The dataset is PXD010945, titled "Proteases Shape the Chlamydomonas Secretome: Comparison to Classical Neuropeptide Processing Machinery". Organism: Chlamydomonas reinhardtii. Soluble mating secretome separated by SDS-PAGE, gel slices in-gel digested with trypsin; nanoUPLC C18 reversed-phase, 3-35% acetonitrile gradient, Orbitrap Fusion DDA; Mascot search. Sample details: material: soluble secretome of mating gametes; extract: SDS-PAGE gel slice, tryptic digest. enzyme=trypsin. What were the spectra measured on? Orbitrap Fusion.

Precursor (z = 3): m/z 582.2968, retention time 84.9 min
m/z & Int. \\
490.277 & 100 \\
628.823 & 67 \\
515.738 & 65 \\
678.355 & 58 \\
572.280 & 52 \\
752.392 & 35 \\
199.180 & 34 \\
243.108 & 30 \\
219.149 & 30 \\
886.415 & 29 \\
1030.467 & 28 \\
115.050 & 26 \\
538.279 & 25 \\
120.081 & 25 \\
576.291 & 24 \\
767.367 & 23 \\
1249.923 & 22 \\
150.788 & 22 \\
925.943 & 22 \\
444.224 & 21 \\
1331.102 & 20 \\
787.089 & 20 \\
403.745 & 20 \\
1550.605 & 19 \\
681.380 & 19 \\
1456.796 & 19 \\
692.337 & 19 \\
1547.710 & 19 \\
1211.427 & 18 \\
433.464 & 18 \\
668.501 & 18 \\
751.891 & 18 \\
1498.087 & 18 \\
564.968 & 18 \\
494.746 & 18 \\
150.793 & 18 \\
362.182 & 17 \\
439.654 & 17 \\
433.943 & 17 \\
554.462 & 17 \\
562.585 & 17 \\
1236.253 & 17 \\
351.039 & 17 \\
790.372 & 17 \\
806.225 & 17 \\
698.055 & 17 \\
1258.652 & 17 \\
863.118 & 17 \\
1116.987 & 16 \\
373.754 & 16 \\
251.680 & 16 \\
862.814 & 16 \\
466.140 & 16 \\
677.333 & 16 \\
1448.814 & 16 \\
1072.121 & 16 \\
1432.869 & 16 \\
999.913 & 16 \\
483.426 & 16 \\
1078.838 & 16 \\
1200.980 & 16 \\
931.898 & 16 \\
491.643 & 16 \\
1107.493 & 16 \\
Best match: GGQFVLLGSGHSDPAFR
Assignment confidence: 0.99
Modifications: none
Elemental formula: C78H117N23O23
Calculated monoisotopic mass: 1743.8693 Da
Precursor mass error: -0.4 ppm
Backbone bonds with an ion: 9 of 16
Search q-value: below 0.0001
Protein: Starch synthase, chloroplastic/amyloplastic (CHLRE_16g665800v5, O64927)
Precursor neutral mass: 1743.869 Da
Peaks accounted for: y4+ 490.28, y6+ 692.34, y8+ 886.42, y10+ 1030.47, y10++ 515.74, y11++ 572.28, y12++ 628.82, y13++ 678.36, y14++ 751.89, b2+ 115.05, b3+ 243.11, prec-H2O+++ 576.29, immonium F 120.08